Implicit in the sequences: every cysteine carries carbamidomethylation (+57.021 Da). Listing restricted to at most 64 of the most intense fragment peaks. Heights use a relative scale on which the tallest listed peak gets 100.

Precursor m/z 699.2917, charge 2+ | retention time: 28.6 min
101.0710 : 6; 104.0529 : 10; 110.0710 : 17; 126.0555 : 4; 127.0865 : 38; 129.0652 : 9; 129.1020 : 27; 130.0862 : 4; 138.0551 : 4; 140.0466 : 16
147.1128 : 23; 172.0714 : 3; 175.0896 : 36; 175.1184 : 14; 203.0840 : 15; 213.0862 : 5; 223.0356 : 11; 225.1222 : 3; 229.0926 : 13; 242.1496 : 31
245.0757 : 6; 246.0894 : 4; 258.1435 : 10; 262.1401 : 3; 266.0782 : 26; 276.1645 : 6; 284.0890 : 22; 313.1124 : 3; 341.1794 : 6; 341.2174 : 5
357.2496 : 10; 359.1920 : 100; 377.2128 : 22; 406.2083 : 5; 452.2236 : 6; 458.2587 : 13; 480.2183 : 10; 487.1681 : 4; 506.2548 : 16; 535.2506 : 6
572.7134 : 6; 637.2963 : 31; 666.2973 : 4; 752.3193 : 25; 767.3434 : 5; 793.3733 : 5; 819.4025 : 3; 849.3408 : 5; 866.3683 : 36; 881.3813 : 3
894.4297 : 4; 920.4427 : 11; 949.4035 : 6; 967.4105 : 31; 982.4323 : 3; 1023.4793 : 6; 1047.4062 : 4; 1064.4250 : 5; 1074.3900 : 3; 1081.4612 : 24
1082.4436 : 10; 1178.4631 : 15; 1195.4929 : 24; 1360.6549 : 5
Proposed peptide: AMNNTNDMETTR
Reliability: 99%
Lower-ranked matches: none
Modified residues: none
Molecular formula: C52H88N18O23S2
Calculated monoisotopic mass: 1396.5711 Da
Matched intensity: 38%
Bonds covered: 10 of 11
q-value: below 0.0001
Protein: CTNNB1 (MEDL_30816, A0A8S3S9Q1)
Position in protein: 82-93
Protein's organism: Mytilus edulis
Precursor neutral mass: 1396.569 Da
Peaks accounted for: {"imm M": 104.0529, "a_2": 175.0896, "y_1": 175.1184, "b_2": 203.0840, "y_2": 276.1645, "y_3": 377.2128, "y_4": 506.2548, "y_5": 637.2963, "y_6": 752.3193, "y_7-NH3": 849.3408, "y_7": 866.3683, "y_8-H2O": 949.4035, "y_8": 967.4105, "y_9-NH3": 1064.4250, "y_9": 1081.4612, "y_10-NH3": 1178.4631, "y_10": 1195.4929}

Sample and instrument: Taxon: Mytilus edulis. Recorded for this sample: material: digestive gland mitochondria; extract: phosphoprotein enrichment; treatment: normoxic control. Enzyme used for proteolysis: trypsin. The mass spectrometer used for acquisition was Q Exactive.